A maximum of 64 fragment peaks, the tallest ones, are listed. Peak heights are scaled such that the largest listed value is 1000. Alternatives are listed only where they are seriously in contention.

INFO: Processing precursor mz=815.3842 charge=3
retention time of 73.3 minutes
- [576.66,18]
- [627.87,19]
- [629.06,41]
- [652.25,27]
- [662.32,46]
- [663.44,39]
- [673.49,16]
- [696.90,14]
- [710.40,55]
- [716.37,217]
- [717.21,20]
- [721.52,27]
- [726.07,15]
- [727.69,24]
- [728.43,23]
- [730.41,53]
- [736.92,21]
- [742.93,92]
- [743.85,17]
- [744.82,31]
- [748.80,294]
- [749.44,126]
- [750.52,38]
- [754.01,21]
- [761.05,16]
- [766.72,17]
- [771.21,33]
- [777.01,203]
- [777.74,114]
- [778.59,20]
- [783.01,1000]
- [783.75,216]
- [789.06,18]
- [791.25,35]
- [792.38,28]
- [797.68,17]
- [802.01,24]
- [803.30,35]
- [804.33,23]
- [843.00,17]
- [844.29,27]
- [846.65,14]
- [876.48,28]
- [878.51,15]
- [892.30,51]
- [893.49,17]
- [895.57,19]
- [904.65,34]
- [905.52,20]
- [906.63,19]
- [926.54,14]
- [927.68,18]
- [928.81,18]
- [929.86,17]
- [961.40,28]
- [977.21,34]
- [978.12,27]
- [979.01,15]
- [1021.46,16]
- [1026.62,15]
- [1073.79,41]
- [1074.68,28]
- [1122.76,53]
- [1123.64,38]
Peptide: SLPELDRDKSDS(+79.97)ETEGLVFAR, leaning / SLPELDRDKS(+79.97)DSETEGLVFAR, doubtful
Protein match: Erythrocyte membrane protein band 4.1 like 1 (Epb41l1, E9PV14); Protein positions: 1316-1336; Observed mass: 2443.131 Da
Interpreted peaks under the best match: 662.32: y6, 716.37: y18 3+, 727.69: b13-H3PO4 2+, 742.93: y19-H2O 3+ or y19-NH3 3+, 748.80: y19 3+, 777.01: b13 2+, 783.01: precursor-H3PO4 3+, 791.25: y7, 892.30: y8, 893.49: y8 isotope

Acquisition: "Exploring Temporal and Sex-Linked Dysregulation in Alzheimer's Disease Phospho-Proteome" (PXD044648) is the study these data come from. Sampled organism(s): Mus musculus. Cleavage enzyme: trypsin. Acquisition details: instrument LTQ Orbitrap Elite, fragmentation CID. Fragment masses are of low resolution, good to about 0.5 m/z.